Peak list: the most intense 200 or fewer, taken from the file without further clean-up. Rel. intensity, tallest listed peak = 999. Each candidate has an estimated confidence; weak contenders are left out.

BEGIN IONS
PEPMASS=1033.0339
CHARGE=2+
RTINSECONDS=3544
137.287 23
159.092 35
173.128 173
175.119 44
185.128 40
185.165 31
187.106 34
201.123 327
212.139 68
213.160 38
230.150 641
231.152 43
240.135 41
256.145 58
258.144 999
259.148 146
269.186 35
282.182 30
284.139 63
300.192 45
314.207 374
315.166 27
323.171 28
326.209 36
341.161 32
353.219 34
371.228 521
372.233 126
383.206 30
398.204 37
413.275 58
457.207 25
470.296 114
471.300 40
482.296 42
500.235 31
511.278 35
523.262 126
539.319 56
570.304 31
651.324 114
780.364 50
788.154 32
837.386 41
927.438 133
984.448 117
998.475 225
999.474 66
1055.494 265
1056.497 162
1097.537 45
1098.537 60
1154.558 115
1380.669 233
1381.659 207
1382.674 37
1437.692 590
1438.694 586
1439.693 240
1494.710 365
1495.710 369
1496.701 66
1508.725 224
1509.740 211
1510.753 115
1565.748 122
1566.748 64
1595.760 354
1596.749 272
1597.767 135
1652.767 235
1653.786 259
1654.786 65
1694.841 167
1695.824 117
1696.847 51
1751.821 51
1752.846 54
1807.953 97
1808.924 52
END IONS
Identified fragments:
ion	m/z
y1 +R	175.119
y4 +SNF	523.262
y5 +Q	651.324
y6 +E	780.364
y7 +F	927.438
y8 +A	998.475
y9 +V	1097.537
y11 +PW	1380.669
y12 +G	1437.692
y13 +A	1508.725
y14 +S	1595.760
y15 +V	1694.841
b2 +[+57.0215]-SI	258.144
b3 +I	371.228
b4 +V	470.296
b2-H2O	240.135
b3-H2O	353.219
b5-H2O	539.319
a2	230.150
int IV-CO	185.165
int VS	187.106
int IV	213.160
int PW-CO	256.145
int IVS-H2O	282.182
int PW	284.139
int IVS	300.192
int VSAG	315.166
int GPW	341.161
int PWV	383.206
int IIVS	413.275
imm. W	159.092
a2 isotope	231.152
b2 isotope	259.148
b3 isotope	372.233
b4 isotope	471.300
y8 isotope	999.474
y9 isotope	1098.537
y12 isotope	1438.694
y12 2nd isotope	1439.693
y13 isotope	1509.740
y13 2nd isotope	1510.753
Candidate: [+57.0215]-SIIVSAGPWVAFEQSNFR
Confidence: fair
Other contenders: n/a
Neutral mass: 2064.053 Da

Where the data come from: Sampled organism(s): Homo sapiens. Sample details: material: lens fiber cells; extract: urea-insoluble fraction; lens region: cortex. Proteolysis: trypsin. Instrument = Q Exactive; fragmentation = HCD.